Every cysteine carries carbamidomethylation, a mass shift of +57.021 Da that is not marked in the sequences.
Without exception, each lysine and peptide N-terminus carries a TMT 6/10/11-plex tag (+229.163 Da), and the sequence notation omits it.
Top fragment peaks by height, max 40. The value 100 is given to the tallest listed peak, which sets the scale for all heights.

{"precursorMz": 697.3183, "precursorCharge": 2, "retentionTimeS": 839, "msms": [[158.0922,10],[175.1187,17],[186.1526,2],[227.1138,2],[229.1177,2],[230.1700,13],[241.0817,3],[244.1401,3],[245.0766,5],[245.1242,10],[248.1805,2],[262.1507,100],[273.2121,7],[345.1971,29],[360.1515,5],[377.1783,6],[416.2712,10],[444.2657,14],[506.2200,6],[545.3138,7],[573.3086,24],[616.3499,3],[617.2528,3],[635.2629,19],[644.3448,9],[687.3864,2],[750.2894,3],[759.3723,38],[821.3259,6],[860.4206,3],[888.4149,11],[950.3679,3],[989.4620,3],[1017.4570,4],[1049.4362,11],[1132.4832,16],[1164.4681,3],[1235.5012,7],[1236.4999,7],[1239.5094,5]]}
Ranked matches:
  DVEADEEDSR [0.99]
Chemical formula: C52[13C]4H89N14[15N]O26
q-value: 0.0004
Source protein: Eukaryotic translation initiation factor 2 subunit 2 (Eif2s2, A6KI11)
Location: 53-62
Neutral mass: 1392.622 Da
Stretches of unproven order: none
Fragment assignments:
y1-17: 158.09
y1: 175.12
int VE: 229.12
intact tag: 230.17
y2-18: 244.14
int DE: 245.08
y2-17: 245.12
y2: 262.15
b1: 345.20
y3-17: 360.15
y3: 377.18
a2: 416.27
b2: 444.27
y4: 506.22
a3: 545.31
b3: 573.31
a4: 616.35
y5-18: 617.25
y5: 635.26
b4: 644.34
y6: 750.29
b5: 759.37
y7: 821.33
a6: 860.42
b6: 888.41
y8: 950.37
a7: 989.46
b7: 1017.46
y9: 1049.44
b8: 1132.48

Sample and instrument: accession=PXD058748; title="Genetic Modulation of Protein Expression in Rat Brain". Origin (species): Rattus norvegicus. Cleaved with trypsin. Spectra from Orbitrap Fusion, fragmentation method HCD.